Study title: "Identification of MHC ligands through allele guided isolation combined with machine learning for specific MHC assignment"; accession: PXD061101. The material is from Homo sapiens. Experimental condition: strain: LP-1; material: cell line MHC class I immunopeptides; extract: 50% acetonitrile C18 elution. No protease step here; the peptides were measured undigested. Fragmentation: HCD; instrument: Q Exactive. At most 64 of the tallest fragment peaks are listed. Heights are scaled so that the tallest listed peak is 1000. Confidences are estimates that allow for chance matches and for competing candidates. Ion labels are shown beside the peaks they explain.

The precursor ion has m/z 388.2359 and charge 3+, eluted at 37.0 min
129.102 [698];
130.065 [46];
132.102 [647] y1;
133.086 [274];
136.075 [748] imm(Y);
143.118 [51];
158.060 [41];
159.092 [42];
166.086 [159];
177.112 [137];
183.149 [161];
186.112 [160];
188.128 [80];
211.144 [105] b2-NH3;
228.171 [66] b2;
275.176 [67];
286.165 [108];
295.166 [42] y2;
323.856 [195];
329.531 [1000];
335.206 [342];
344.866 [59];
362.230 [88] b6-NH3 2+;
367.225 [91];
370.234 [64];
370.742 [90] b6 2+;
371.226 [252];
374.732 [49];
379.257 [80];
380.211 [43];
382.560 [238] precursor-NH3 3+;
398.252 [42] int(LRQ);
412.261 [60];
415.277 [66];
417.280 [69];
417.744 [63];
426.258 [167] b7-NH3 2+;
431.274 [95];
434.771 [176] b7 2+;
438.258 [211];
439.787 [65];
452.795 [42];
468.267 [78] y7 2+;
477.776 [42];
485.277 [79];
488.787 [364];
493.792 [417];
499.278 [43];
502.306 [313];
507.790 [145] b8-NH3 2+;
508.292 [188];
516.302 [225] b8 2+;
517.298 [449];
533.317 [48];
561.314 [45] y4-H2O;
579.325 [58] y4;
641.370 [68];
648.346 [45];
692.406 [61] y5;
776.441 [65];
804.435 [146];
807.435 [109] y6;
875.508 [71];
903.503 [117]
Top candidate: KVKDLRQYL
Match probability: 99%
Elemental formula: C53H91N15O14; Monoisotopic mass: 1161.6870 Da; Error: -1.0 ppm; Share of listed intensity explained: 30%; Bonds covered: 7 of 8; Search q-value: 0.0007; Source protein: E3 ubiquitin-protein ligase RNF34 (RNF34, Q969K3); Residues: 119-127; Order not shown by the fragments: K1-V2